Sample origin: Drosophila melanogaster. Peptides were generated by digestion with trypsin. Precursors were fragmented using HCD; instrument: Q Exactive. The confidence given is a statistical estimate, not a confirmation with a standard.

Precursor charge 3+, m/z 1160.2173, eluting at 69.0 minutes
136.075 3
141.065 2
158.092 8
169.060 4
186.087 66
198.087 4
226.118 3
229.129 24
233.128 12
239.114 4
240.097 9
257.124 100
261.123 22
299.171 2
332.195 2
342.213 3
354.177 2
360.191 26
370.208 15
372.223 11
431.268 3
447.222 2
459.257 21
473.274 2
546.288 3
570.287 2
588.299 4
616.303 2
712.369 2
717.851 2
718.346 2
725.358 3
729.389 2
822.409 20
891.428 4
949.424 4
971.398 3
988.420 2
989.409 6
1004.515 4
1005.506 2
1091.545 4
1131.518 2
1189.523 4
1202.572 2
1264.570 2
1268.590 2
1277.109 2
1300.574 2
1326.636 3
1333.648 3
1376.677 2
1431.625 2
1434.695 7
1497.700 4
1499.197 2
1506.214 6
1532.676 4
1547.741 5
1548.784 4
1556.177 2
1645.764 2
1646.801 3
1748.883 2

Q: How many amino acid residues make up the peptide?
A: Length: 32 residues.

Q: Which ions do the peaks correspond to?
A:
257.124,b3
186.087,b2
360.191,PYV internal
229.129,a3
261.123,PY internal
459.257,y4
822.409,y7
370.208,b4
233.128,PY-CO internal
372.223,y3
240.097,b3-NH3
158.092,a2
1434.695,y13-H3PO4
989.409,y8
1091.545,y10-H3PO4
588.299,y5
891.428,y8-H3PO4
169.060,b2-NH3
1497.700,y27-H2O++
1532.676,y13
1189.523,y10
239.114,b3-H2O
1004.515,y9-H3PO4
546.288,PYVVS internal
1326.636,y25-H3PO4++
1333.648,y12-H3PO4
136.075,imm(Y)
971.398,y8-H2O
226.118,PQ internal
725.358,y6
342.213,a4
1645.764,y14
1277.109,y24-H3PO4++
729.389,b7
473.274,LPYV internal
1431.625,y12
354.177,y6-H2O++
718.346,y13-H3PO4++ isotope
717.851,y13-H3PO4++
712.369,b7-NH3
570.287,y5-H2O

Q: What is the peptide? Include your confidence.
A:
1. NAALPYVVSSNSDSIDTVITNQSIS[Phospho]PHESPQK: very high

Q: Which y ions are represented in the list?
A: y3, y4, y5, y6, y7, y8, y10, y12, y13 and y14.

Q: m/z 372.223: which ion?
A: You are looking at y3 at m/z 372.223, which corresponds to the last 3 residues (PQK), charge 1+.

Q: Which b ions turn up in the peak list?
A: b2, b3, b4 and b7.

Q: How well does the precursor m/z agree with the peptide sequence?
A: The m/z should be 1160.2173 in theory, so the error is 0.0 ppm.